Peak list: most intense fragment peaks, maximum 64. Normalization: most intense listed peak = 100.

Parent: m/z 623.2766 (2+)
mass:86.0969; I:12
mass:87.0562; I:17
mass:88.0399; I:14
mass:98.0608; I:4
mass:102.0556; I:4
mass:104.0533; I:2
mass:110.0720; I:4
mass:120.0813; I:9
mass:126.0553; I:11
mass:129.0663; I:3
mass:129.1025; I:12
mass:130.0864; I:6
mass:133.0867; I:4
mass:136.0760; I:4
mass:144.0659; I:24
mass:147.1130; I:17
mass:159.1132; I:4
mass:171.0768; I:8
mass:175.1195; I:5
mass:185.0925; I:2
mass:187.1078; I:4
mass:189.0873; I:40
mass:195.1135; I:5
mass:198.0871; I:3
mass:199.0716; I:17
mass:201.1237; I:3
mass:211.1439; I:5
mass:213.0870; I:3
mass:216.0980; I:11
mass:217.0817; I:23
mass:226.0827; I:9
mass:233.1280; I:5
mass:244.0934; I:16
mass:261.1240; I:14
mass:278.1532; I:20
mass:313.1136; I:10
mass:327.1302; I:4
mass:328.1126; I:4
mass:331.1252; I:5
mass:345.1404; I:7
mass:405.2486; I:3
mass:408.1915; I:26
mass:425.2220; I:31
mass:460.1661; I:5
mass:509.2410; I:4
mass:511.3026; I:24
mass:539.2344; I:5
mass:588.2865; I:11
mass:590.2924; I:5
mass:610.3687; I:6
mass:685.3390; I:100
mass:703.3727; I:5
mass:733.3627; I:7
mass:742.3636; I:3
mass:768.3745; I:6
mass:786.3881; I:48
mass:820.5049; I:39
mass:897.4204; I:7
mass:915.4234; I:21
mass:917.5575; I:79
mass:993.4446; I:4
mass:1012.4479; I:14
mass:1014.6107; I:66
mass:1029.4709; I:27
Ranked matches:
1) DTNETPYFMK - 99%
PTMs: none
Elemental formula: C55H80N12O19S
Calculated mass: 1244.5383 Da
Error: +0.2 ppm
Backbone bonds with an ion: 8 of 9
Neutral mass: 1244.539 Da
Order not fixed by the main ion series: D1-T2
Assigned peaks: 685.3390 y5, 786.3881 y6, 189.0873 a2, 425.2220 y3, 1029.4709 y8, 408.1915 y3-NH3, 217.0817 b2, 915.4234 y7, 278.1532 y2, 199.0716 b2-H2O, 147.1130 y1, 87.0562 immonium N, 244.0934 NE internal, 261.1240 y2-NH3, 88.0399 a1, 1012.4479 y8-NH3, 129.1025 y1-H2O, 216.0980 TN internal, 588.2865 y4, 313.1136 b3-H2O, 226.0827 NE-H2O internal, 120.0813 immonium F, 345.1404 TNE internal, 897.4204 y7-H2O, 130.0864 y1-NH3, 768.3745 y6-H2O, 539.2344 PYFM internal, 331.1252 b3, 460.1661 b4, 136.0760 immonium Y, 327.1302 TNE-H2O internal, 509.2410 TPYF internal, 102.0556 immonium E, 198.0871 TN-H2O internal, 104.0533 immonium M

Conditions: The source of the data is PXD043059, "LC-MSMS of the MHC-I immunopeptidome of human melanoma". Biological source: Homo sapiens. Conditions of this sample: extract: MHC class I immunoprecipitated peptides. These are peptides measured without any protease digest. Measured on orbitrap.